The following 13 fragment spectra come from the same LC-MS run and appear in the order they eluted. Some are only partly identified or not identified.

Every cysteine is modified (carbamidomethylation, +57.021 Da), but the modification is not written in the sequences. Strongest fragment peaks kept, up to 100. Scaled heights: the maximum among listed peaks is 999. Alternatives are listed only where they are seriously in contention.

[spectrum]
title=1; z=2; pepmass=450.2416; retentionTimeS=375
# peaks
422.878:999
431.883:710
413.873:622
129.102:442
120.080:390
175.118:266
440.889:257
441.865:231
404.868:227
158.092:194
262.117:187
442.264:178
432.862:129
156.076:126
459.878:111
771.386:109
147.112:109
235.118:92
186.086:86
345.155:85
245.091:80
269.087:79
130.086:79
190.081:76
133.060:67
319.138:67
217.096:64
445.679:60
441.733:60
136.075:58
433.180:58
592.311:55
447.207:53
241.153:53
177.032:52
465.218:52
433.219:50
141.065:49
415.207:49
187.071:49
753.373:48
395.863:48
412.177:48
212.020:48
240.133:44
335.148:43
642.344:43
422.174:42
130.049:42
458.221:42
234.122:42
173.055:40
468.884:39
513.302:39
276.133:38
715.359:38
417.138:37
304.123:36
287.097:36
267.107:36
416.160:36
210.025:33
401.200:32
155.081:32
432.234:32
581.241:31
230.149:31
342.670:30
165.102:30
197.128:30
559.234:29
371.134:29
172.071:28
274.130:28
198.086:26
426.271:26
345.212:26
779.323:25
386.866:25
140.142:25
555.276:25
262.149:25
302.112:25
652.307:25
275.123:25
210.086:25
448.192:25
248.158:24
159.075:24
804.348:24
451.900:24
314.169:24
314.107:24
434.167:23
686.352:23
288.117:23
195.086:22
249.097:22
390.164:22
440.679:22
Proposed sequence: KEEAPPTK - 90%
Formula: C39H66N10O14
Precursor mass error: -8.2 ppm
Bonds covered: 7 of 7
Measured neutral mass: 898.469 Da
Peak identities: y1 (147.112) | y2 (248.158) | y3 (345.212) | y4 (442.264) | y5 (513.302) | y6 (642.344) | y7 (771.386) | b4 (458.221) | b5 (555.276) | b7 (753.373) | y1-H2O (129.102) | y1-NH3 (130.086) | b2-H2O (240.133) | a2 (230.149) | parent-NH3^2 (441.733)

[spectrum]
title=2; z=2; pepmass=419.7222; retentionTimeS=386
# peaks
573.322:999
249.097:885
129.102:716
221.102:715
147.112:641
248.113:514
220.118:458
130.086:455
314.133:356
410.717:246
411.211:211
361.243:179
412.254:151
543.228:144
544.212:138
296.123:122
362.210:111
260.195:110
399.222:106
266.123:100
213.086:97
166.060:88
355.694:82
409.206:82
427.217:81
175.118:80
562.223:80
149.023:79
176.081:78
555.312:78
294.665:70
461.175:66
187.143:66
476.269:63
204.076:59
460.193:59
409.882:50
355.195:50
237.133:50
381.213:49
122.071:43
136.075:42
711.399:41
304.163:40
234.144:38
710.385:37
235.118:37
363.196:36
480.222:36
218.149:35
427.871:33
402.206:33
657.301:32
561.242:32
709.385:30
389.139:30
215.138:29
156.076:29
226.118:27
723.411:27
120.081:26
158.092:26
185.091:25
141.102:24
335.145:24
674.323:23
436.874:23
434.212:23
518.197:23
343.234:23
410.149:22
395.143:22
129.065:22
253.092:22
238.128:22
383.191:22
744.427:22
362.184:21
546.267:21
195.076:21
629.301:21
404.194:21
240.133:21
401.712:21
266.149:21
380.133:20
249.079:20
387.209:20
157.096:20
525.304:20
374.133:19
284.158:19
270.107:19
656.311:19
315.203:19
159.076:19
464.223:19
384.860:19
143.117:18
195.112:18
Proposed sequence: QHPDTLK - 50%; else QHPDTIK - 50%
The I/L forms fit the peaks equally well.
Measured neutral mass: 837.430 Da
Peak identities (first sequence): y1 (147.112) | y2 (260.195) | y3 (361.243) | y4 (476.269) | y5 (573.322) | y6 (710.385) | y6^2 (355.694) | b2 (266.123) | y1-H2O (129.102) | y1-NH3 (130.086) | y3-H2O (343.234) | y5-H2O (555.312) | b2-H2O (248.113) | b2-NH3 (249.097) | b4-H2O (460.193) | b4-NH3 (461.175) | b5-H2O (561.242) | b5-NH3 (562.223) | b6-H2O (674.323) | a2 (238.128) | parent-H2O^2 (410.717) | parent-NH3^2 (411.211) | internal PD-CO (185.091) | internal TL-CO (187.143) | internal PD (213.086) | internal TL (215.138) | internal HP (235.118) | internal PDT-H2O (296.123) | internal PDT (314.133) | internal PDTL (427.217)
Likely also present: KVEAPPAK [z=2] - y2 (218.149) | y3 (315.203) | y4 (412.254) | b5 (525.304) | y7 (711.399)

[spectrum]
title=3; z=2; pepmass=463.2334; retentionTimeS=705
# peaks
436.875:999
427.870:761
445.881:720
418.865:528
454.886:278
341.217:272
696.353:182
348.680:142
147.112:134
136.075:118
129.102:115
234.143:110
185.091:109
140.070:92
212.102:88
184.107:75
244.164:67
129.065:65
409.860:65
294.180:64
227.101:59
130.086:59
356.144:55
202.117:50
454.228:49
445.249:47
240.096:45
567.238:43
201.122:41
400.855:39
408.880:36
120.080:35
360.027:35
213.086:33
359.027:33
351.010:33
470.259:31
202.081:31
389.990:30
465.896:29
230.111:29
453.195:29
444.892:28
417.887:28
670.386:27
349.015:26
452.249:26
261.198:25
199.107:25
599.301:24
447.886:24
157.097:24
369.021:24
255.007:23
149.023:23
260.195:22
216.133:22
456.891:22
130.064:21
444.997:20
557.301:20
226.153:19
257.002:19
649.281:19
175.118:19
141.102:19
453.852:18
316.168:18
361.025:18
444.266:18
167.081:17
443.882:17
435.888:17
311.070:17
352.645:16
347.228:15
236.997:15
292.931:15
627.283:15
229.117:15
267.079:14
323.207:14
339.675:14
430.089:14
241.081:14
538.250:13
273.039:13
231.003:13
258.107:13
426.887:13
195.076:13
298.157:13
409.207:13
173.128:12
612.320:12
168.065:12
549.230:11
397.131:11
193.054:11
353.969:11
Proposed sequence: QTPEEPPK - 99%
Formula: C40H64N10O15
Precursor mass error: -3.3 ppm
Bonds covered: 6 of 7
Measured neutral mass: 924.452 Da
Peak identities: y1 (147.112) | y2 (244.164) | y3 (341.217) | y4 (470.259) | y5 (599.301) | y6 (696.353) | y6^2 (348.680) | b2 (230.111) | y1-H2O (129.102) | y1-NH3 (130.086) | y2-H2O (226.153) | y3-H2O (323.207) | y4-H2O (452.249) | y6-H2O^2 (339.675) | b2-H2O (212.102) | b2-NH3 (213.086) | b5-H2O (567.238) | a2 (202.117) | parent-H2O^2 (454.228)

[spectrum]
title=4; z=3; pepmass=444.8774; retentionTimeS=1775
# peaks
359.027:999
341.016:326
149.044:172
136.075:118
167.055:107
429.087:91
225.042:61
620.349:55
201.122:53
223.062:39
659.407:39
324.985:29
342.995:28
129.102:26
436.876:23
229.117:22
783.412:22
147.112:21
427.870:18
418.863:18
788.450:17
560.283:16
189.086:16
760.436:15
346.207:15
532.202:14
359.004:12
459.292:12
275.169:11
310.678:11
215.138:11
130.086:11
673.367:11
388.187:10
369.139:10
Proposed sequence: QEEYYGYRPK - 90%
Formula: C61H85N15O19
Precursor mass error: -3.2 ppm
Bonds covered: 3 of 9
Measured neutral mass: 1331.610 Da
Peak identities: y1 (147.112) | y5 (620.349) | y5^2 (310.678) | y6 (783.412) | y1-H2O (129.102) | y1-NH3 (130.086) | b3-H2O (369.139) | b4-H2O (532.202) | imm(Y) (136.075)

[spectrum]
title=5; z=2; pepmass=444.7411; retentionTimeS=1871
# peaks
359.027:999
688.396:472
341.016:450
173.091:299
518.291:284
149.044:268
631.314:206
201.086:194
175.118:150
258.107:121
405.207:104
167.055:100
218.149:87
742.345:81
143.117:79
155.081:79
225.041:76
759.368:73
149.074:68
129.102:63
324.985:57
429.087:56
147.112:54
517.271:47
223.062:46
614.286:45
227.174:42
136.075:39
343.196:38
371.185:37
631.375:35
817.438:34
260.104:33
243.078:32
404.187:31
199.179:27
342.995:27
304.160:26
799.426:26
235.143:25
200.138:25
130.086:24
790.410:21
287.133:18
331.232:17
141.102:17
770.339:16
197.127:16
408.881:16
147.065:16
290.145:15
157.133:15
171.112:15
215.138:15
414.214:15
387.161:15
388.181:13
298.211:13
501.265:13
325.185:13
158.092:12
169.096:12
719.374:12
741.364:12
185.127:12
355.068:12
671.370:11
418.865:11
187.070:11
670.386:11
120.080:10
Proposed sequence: AEGILTER - 99%
Formula: C37H65N11O14
Precursor mass error: -4.0 ppm
Bonds covered: 7 of 7
Measured neutral mass: 887.468 Da
Peak identities: y1 (175.118) | y2 (304.160) | y3 (405.207) | y4 (518.291) | y5 (631.375) | y6 (688.396) | y7 (817.438) | b2 (201.086) | b3 (258.107) | y1-NH3 (158.092) | y2-NH3 (287.133) | y3-NH3 (388.181) | y4-NH3 (501.265) | y6-H2O (670.386) | y6-NH3 (671.370) | y7-H2O (799.426) | a2 (173.091)

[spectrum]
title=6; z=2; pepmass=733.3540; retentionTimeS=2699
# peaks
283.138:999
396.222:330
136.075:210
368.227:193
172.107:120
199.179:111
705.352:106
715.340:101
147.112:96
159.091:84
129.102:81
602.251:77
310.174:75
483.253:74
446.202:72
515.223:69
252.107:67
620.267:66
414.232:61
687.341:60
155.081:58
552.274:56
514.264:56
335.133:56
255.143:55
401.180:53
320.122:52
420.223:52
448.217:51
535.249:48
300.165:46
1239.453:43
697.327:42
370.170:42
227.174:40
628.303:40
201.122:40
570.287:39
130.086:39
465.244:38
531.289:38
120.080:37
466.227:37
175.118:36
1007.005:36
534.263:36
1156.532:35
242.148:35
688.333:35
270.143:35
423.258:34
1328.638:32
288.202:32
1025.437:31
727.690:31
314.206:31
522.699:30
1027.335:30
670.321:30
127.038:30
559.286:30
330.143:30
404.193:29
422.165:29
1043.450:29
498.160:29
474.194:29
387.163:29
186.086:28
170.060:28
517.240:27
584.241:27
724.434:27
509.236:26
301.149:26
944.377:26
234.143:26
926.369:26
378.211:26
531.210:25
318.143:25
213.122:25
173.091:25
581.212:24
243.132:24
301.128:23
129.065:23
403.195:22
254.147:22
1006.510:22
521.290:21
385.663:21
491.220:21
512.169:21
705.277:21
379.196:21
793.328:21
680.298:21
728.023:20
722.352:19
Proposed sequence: HNQENFSSVLYK - 90%
Formula: C65H96N18O21
Precursor mass error: -4.3 ppm
Bonds covered: 7 of 11
Measured neutral mass: 1464.693 Da
Peak identities: y1 (147.112) | y2 (310.174) | y3 (423.258) | y11 (1328.638) | b2 (252.107) | b6^2 (385.663) | b8 (944.377) | b9 (1043.450) | b10 (1156.532) | y1-H2O (129.102) | y1-NH3 (130.086) | b8-H2O (926.369) | b9-H2O (1025.437) | imm(F) (120.080) | imm(Y) (136.075)

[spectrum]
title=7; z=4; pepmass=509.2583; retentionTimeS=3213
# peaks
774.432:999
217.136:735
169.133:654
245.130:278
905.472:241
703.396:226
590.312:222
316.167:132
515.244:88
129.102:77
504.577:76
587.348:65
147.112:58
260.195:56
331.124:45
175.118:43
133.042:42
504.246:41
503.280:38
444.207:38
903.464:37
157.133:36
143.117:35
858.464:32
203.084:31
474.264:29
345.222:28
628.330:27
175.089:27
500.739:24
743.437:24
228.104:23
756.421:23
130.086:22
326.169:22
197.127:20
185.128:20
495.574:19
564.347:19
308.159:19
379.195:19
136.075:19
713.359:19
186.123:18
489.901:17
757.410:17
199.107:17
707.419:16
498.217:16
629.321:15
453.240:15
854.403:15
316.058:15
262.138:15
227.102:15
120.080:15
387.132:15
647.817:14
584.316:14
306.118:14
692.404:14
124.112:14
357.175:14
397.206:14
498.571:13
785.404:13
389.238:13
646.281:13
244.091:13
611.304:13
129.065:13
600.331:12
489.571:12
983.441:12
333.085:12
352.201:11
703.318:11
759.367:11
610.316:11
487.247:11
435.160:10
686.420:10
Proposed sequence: AGISGKPEPTIEWYKDDK - 90%
Formula: C92H140N22O30
Precursor mass error: -3.2 ppm
Bonds covered: 6 of 17
Measured neutral mass: 2033.004 Da
Peak identities: y1 (147.112) | y2 (262.138) | y6 (854.403) | y7 (983.441) | y10^2 (647.817) | b2 (129.065) | y1-H2O (129.102) | y1-NH3 (130.086) | y4-H2O (487.247) | imm(Y) (136.075)
Likely also present: LMALSNEIK [z=2] - b2 (245.130) | y2 (260.195) | b3 (316.167) | y3 (389.238) | y4 (503.280) | y5 (590.312) | y6 (703.396) | b7 (759.367) | y7 (774.432) | y8 (905.472)

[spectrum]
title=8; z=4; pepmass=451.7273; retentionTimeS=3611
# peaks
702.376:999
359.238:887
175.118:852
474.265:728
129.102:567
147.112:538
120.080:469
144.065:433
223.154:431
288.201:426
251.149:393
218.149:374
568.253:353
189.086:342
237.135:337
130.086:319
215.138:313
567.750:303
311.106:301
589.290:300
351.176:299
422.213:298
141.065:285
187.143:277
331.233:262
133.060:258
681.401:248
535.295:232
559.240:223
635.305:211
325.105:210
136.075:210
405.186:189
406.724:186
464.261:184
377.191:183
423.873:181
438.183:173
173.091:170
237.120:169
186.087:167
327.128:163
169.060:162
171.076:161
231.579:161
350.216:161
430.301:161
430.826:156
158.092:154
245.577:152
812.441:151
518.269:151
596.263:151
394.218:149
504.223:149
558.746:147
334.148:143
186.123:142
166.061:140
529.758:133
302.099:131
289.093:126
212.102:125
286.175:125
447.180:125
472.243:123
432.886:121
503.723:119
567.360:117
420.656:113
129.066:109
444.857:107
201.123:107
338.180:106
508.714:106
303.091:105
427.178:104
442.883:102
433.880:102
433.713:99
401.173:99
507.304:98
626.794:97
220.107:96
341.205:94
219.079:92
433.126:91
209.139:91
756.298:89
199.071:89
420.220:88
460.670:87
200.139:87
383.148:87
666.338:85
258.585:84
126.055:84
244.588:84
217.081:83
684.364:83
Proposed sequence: ANVHIPNDMMNHVLAK - 99%
Formula: C77H126N24O22S2
Precursor mass error: -6.6 ppm
Bonds covered: 12 of 15
Measured neutral mass: 1802.880 Da
Peak identities: y1 (147.112) | y2 (218.149) | y3 (331.233) | y4 (430.301) | y5 (567.360) | y6 (681.401) | y6^2 (341.205) | y7 (812.441) | y7^2 (406.724) | y8^2 (472.243) | y9^2 (529.758) | y11^2 (635.305) | y11^3 (423.873) | b2 (186.087) | b4 (422.213) | b5 (535.295) | y1-H2O (129.102) | y1-NH3 (130.086) | y2-H2O (200.139) | y2-NH3 (201.123) | y11-NH3^2 (626.794) | b2-NH3 (169.060) | b4-NH3 (405.186) | b5-NH3 (518.269) | a2 (158.092) | a4 (394.218) | a5 (507.304) | internal PND (327.128) | internal VHI (350.216) | internal NVH (351.176) | internal MNH (383.148) | internal NVHI (464.261)

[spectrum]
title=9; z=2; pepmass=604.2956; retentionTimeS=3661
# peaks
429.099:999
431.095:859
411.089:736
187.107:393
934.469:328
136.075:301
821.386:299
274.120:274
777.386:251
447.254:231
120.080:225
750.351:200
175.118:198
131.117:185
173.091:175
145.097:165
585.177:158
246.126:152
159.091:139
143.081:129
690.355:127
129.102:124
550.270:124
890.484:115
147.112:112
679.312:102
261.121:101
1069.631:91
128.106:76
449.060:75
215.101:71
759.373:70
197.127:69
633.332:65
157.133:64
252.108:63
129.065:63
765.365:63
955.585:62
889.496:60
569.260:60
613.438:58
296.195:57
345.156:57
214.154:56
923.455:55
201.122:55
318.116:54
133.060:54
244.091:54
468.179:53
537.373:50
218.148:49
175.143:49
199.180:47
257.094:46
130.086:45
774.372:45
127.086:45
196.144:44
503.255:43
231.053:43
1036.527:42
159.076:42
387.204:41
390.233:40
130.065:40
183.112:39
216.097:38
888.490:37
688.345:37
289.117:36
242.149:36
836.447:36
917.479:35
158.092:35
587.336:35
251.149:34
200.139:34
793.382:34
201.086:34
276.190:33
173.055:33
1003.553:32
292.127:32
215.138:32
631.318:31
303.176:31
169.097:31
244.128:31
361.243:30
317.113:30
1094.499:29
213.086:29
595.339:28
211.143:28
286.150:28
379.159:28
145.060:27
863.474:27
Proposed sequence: LCLAAEGFGNR - 99%
Formula: C51H82N16O16S
Precursor mass error: -4.1 ppm
Bonds covered: 7 of 10
Measured neutral mass: 1206.577 Da
Peak identities: y1 (175.118) | y5 (550.270) | y6 (679.312) | y7 (750.351) | y8 (821.386) | y9 (934.469) | y10 (1094.499) | b2 (274.120) | b3 (387.204) | y1-NH3 (158.092) | a2 (246.126) | imm(F) (120.080)

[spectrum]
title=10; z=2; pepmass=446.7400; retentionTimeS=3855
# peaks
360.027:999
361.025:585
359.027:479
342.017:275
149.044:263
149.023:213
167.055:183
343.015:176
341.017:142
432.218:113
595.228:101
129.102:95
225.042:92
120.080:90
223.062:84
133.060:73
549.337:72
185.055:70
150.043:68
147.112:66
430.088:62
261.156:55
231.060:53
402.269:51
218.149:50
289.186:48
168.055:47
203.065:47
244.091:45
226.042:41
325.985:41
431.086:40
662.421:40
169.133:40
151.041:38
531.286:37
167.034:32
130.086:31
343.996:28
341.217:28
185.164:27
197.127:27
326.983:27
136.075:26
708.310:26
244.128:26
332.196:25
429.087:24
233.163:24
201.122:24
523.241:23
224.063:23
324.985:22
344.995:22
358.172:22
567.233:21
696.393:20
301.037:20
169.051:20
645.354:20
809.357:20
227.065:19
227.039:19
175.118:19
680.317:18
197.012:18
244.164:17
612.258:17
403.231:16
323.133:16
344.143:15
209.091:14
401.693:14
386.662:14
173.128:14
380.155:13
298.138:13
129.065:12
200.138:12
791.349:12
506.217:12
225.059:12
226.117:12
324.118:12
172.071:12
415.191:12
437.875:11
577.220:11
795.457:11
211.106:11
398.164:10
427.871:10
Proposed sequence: DDLFLAAK - 90%
Formula: C41H65N9O13
Precursor mass error: -5.3 ppm
Bonds covered: 6 of 7
Measured neutral mass: 891.465 Da
Peak identities: y1 (147.112) | y2 (218.149) | y3 (289.186) | y4 (402.269) | y5 (549.337) | y6 (662.421) | b2 (231.060) | b3 (344.143) | y1-H2O (129.102) | y1-NH3 (130.086) | y2-H2O (200.138) | y2-NH3 (201.122) | a2 (203.065) | imm(F) (120.080)

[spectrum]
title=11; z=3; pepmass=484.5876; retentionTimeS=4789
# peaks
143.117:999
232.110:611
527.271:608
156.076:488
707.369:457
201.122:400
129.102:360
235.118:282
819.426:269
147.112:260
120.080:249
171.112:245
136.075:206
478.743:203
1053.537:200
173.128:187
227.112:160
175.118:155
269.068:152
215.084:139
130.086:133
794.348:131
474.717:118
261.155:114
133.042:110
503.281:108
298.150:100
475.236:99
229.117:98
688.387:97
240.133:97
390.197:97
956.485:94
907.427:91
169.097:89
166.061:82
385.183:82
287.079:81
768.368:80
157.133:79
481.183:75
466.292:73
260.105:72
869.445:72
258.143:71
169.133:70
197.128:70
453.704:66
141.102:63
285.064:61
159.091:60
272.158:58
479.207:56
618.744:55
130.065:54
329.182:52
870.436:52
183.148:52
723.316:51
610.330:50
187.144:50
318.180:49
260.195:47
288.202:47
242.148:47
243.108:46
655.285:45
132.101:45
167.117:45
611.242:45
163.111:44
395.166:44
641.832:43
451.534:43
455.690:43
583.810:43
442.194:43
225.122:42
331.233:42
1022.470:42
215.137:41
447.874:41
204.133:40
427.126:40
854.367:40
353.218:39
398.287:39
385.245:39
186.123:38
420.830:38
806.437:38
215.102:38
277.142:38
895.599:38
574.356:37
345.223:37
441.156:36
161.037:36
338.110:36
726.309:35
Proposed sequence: AVDIPHMDIEALK - 99%
Formula: C64H106N16O20S
Precursor mass error: -5.5 ppm
Bonds covered: 9 of 12
Measured neutral mass: 1450.741 Da
Peak identities: y1 (147.112) | y2 (260.195) | y3 (331.233) | y6 (688.387) | y7 (819.426) | y8 (956.485) | y8^2 (478.743) | y9 (1053.537) | y9^2 (527.271) | y10^2 (583.810) | b2 (171.112) | y1-H2O (129.102) | y1-NH3 (130.086) | a2 (143.117) | a3 (258.143) | internal PHMD (481.183)

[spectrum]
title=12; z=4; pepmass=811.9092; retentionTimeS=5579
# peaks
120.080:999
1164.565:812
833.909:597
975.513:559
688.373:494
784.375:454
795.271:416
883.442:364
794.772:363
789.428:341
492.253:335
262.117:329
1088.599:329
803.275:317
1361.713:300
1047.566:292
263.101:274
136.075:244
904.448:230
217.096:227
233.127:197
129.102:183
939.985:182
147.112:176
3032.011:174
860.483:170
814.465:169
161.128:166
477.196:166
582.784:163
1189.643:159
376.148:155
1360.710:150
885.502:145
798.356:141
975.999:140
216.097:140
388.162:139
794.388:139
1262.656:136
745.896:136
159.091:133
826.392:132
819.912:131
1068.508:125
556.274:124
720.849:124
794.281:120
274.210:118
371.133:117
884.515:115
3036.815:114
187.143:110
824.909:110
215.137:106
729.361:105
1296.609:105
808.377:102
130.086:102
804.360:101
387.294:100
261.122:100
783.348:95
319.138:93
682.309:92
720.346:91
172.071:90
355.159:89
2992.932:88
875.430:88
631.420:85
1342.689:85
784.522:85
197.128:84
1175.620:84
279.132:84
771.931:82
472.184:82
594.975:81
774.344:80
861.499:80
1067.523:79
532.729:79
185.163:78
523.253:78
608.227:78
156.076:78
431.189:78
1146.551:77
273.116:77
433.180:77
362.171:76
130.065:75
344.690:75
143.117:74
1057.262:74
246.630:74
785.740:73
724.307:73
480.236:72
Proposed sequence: VEHTSQGAKWVDTQVVLAMPYDTPVPGYR - 90%
Formula: C146H222N38O44S
Precursor mass error: +1.7 ppm
Bonds covered: 12 of 28
Measured neutral mass: 3243.608 Da
Peak identities: y4 (492.253) | y4^2 (246.630) | y6 (688.373) | y6^2 (344.690) | y7 (789.428) | y8 (904.448) | y10 (1164.565) | y10^2 (582.784) | b6 (682.309) | b13^2 (720.346) | b14^2 (784.375) | b14^3 (523.253) | b15^2 (833.909) | b15^3 (556.274) | b16^2 (883.442) | b17^2 (939.985) | b18^2 (975.513) | y10-H2O (1146.551) | b15-H2O^2 (824.909) | internal SQG (273.116) | internal PYD (376.148) | internal PYDT (477.196) | imm(Y) (136.075) | imm(W) (159.091) | b13^2 M+1 (720.849)

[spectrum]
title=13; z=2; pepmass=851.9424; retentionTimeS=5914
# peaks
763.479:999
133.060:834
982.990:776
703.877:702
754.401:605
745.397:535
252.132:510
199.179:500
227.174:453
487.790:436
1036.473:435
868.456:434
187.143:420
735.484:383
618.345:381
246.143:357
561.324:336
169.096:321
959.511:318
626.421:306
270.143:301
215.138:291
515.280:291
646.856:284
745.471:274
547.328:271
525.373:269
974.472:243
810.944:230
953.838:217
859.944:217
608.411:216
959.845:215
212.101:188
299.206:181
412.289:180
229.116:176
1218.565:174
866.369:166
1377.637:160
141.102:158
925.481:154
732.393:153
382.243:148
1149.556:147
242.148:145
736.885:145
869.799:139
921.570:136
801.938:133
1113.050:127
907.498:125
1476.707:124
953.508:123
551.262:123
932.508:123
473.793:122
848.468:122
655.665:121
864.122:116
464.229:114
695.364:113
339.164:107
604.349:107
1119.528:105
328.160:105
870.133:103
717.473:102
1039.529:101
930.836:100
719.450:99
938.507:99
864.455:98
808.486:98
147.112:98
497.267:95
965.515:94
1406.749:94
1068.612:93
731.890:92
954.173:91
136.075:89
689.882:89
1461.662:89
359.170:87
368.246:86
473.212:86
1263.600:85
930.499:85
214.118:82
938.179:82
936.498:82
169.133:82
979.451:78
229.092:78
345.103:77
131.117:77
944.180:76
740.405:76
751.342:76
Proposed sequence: IIVNNLGIDEASWMK - 90%
Formula: C76H123N19O23S
Precursor mass error: -3.4 ppm
Bonds covered: 11 of 14
Measured neutral mass: 1701.870 Da
Peak identities: y1 (147.112) | y3 (464.229) | y4 (551.262) | y6 (751.342) | y7 (866.369) | y8 (979.451) | y9 (1036.473) | y10 (1149.556) | y11 (1263.600) | y12 (1377.637) | y13 (1476.707) | b2 (227.174) | a2 (199.179)

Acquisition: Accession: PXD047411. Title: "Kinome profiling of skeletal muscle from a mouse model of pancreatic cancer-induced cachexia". Sample source (organism): Mus musculus. Digested with trypsin. Fragment spectra were generated by HCD and measured on Q Exactive HF.